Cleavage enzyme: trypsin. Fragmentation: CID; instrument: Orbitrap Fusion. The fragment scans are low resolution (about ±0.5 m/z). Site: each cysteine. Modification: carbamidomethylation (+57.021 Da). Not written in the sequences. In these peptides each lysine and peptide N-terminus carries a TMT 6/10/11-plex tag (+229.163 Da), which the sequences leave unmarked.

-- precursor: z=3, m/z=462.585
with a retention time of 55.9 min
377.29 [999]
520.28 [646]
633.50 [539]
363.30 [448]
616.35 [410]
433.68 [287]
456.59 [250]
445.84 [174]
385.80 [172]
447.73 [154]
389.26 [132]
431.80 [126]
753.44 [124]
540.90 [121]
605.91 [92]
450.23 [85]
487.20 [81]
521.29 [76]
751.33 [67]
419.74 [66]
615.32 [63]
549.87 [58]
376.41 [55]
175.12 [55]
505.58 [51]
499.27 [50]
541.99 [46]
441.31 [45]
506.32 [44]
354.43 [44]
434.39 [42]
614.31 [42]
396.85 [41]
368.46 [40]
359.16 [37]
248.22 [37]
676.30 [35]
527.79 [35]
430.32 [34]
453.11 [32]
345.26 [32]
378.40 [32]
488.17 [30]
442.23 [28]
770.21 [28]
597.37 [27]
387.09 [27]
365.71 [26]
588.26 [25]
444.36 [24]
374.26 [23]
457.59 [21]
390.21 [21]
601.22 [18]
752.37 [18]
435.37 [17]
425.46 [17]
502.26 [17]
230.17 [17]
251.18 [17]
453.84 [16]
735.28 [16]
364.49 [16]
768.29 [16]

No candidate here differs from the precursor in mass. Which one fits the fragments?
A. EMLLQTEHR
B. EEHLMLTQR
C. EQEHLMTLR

EQEHLMTLR (C). Matched b and y ions stand at 5 for A, 7 for B and 16 for C.

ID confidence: very strong, 99%
Identified fragments: y1 175.12 | y3 389.26 | y4 520.28 | y5 633.50 | y6 2+ 385.80 | y7 2+ 450.23 | b1 359.16 | b2 487.20 | b3 616.35 | b4 2+ 377.29 | b5 2+ 433.68 | b6 2+ 499.27 | b7 2+ 549.87 | b7-H2O 2+ 540.90 | b4 or y6-NH3 753.44 | precursor-H2O 3+ 456.59 | y3 13C 390.21 | b2 13C 488.17 | y4 13C 521.29